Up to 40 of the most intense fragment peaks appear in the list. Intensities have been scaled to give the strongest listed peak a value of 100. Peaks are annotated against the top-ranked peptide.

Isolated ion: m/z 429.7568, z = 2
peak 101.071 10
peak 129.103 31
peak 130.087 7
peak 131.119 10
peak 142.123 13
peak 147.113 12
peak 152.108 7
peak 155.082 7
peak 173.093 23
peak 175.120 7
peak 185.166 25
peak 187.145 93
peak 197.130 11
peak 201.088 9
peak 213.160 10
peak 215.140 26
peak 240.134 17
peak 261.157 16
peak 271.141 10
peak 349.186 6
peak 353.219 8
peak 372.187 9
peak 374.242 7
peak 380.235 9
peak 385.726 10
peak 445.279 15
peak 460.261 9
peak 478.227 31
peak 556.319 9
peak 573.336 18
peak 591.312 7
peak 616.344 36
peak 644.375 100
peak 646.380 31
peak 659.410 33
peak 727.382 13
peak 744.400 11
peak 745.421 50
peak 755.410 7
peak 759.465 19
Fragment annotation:
147.113  y_1 +K
261.157  y_2 +N
374.242  y_3 +L
445.279  y_4 +A
573.336  y_5 +Q
644.375  y_6 +A
745.421  y_7 +T
215.140  b_2 +LT
129.103  y_1-H2O
130.087  y_1-NH3
197.130  b_2-H2O
187.145  a_2
155.082  internal TA-H2O
173.093  internal TA
271.141  internal AQA
372.187  internal TAQA
101.071  imm(Q)
Likeliest peptide: LTAQALNK
Conf.: very high
Formula: C37H67N11O12
Calculated mass: 857.4971 Da
Bond coverage: 7 of 7
Protein: ADP-ribosyl-[dinitrogen reductase] hydrolase (SAMN02745219_01424, A0A1M6FAJ8)
Residues the ladder does not order: none

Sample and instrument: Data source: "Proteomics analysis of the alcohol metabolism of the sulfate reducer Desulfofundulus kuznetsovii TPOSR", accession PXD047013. Origin (species): Desulfofundulus sp. TPOSR. Sample conditions: strain: TPOSR (DSM 110707); genome: GCF_011393055.1; material: cells; treatment: lactate (20 mM) as electron donor; time: mid-exponential phase. The sample was digested using trypsin. Acquired on Orbitrap Exploris 480 with HCD.